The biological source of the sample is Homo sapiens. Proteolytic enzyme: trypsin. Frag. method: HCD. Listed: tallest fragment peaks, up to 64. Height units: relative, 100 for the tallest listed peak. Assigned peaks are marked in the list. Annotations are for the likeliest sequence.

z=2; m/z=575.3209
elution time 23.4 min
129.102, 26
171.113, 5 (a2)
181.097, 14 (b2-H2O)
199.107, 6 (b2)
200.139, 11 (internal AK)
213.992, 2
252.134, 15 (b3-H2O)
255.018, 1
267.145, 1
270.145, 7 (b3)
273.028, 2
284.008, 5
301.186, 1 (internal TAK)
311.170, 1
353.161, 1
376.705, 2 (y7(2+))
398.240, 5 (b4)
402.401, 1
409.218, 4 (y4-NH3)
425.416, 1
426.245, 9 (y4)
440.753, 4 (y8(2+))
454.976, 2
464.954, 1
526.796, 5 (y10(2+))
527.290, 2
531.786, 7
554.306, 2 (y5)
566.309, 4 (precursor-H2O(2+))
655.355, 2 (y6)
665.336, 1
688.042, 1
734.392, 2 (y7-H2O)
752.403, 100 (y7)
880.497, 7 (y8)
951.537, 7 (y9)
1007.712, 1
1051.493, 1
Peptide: PTAKPTQPGPR (secure)
Molecular formula: C50H84N16O15; Monoisotopic mass: 1148.6302 Da; Precursor error: -2.6 ppm; Explained intensity: 78%; From protein: Fibroblast growth factor-binding protein 2 (FGFBP2, Q9BYJ0); Protein's organism: Homo sapiens; Neutral mass: 1148.627 Da; Order not fixed by the main ion series: P8-R11